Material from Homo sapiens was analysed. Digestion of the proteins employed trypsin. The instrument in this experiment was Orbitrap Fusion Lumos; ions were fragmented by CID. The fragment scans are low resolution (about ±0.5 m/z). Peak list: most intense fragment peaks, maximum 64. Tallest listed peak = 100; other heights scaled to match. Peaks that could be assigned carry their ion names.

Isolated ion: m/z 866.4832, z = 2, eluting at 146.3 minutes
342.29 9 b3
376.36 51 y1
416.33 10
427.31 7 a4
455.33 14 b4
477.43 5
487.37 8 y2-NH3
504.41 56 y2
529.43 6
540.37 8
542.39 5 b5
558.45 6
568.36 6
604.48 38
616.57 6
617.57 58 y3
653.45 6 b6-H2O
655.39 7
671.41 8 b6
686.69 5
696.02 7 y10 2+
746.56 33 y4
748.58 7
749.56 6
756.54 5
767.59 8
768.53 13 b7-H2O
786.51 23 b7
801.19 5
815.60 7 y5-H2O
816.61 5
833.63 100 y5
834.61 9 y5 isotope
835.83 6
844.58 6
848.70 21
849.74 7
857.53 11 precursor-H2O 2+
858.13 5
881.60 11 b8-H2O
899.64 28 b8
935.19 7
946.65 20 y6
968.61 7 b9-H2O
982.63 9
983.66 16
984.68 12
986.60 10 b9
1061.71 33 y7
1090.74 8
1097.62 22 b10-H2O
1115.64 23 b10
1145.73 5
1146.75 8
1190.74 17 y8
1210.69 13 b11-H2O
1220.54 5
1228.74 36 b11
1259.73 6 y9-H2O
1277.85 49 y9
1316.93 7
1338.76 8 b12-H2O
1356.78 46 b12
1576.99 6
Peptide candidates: {"LDIISEDISELQK[+229.1629]": "high"}
Theoretical neutral mass: 1730.9505 Da; Precursor error: +0.8 ppm; Bonds covered: 10 of 12; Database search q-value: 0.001; Source protein: Nucleoporin p54 (NUP54, Q7Z3B4); Location: 351-363; Residues whose order the peaks leave open: L1-I3